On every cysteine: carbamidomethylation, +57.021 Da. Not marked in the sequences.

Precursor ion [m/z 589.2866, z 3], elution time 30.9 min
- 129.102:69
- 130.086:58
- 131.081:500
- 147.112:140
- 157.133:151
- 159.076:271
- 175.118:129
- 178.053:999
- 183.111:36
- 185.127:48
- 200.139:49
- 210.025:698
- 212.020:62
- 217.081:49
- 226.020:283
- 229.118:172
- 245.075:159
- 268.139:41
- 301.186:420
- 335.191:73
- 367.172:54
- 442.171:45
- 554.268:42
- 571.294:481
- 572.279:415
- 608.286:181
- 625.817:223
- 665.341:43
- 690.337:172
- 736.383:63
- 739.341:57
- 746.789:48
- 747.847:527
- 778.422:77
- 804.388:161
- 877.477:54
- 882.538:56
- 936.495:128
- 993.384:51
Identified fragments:
- y_1+ +K, 147.112
- y_3+ +ST, 335.191
- y_6+ +GTD, 608.286
- y_7+ +K, 736.383
- y_9+ +SL, 936.495
- y_12++ +ANE, 625.817
- y_13++ +E, 690.337
- y_14++ +D, 747.847
- y_15++ +I, 804.388
- b_2+ +SA, 159.076
- y_1-H2O+, 129.102
- y_1-NH3+, 130.086
- y_14-NH3++, 739.341
- a_2+, 131.081
Shortlist:
1) SAIDEANESLKGTDSTK, 99%
Modifications: none
Chemical formula: C71H120N20O32
Error: +0.1 ppm
Explained intensity: 36%
Taxon: Amycolatopsis mediterranei
Stretches of unproven order: S1-A2, A6-E8, S9-L10, G12-D14, S15-T16

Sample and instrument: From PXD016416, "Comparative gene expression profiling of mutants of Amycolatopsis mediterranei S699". The analysed material came from Amycolatopsis mediterranei S699. Sample details: material: cells. The digestion used trypsin. MS used: Q Exactive.